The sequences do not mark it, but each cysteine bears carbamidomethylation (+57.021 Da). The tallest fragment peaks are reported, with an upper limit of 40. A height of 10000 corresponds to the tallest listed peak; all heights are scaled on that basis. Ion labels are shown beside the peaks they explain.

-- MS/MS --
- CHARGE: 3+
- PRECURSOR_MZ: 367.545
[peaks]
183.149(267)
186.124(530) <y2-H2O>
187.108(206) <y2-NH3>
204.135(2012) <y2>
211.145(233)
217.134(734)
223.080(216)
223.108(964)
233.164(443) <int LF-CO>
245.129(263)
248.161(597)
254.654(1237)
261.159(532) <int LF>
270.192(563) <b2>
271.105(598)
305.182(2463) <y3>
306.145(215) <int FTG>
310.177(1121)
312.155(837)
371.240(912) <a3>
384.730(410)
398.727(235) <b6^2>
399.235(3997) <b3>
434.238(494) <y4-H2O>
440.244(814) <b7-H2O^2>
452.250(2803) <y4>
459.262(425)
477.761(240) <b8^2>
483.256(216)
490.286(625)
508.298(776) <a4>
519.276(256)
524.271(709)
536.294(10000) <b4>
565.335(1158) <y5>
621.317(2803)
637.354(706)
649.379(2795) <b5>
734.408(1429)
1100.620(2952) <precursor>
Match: RLEHLFTGK [very high]
Mods: none | Monoisotopic mass: 1099.6138 Da | Intensity explained: 70% | Bonds covered: 7 of 8 | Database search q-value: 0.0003 | Neutral mass: 1099.613 Da

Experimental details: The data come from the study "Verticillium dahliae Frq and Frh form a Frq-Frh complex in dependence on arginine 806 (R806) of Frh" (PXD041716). Taxonomy: Verticillium dahliae JR2. Experimental condition: strain: JR2; material: mycelium; medium: simulated xylem medium; time: 2 days; extract: GFP pull-down eluate. The protein sample was treated with trypsin for digestion. The instrument was Q Exactive HF. Fragments with a clear isotope pattern were recalculated as singly charged ions.